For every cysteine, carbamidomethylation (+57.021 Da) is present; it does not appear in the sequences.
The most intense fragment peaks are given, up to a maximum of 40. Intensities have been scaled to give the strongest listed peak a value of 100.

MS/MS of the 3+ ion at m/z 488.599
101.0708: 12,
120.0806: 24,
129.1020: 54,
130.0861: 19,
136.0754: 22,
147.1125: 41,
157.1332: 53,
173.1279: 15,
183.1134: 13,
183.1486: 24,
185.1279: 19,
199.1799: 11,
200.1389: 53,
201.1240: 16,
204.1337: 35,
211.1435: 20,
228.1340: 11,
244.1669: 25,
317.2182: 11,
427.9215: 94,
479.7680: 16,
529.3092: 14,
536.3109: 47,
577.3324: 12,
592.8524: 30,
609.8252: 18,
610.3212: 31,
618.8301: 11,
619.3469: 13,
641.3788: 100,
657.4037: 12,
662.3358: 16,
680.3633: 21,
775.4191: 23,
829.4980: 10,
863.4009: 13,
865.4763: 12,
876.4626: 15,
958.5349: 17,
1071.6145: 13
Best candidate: NLQDKGYTNLIGK
Reliability: high, 90%
Mods: none
Cleavages seen: 5 of 12
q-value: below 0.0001
From protein: GDP-L-fucose synthase (fcl, A0A6N2RPF8)
Taxon: Bacteroides intestinalis
Observed mass: 1462.775 Da
Order not fixed by the main ion series: N1-L2, Q3-K5, G6-L10
Assignments: 129.1020 y1-H2O, 200.1389 a2, 147.1125 y1, 204.1337 y2, 610.3212 y11-NH3 2+, 136.0754 imm. Y, 130.0861 y1-NH3, 609.8252 y11-H2O 2+, 865.4763 y8, 101.0708 imm. Q, 618.8301 y11 2+, 317.2182 y3, 228.1340 b2
Probably co-isolated: ALPLLSVDKPREK (3+), giving 185.1279 b2, 529.3092 y4, 657.4037 y5, 958.5349 y8, 1071.6145 y9

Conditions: Proteins were digested with trypsin. Data were collected with HCD fragmentation on Orbitrap Exploris 480.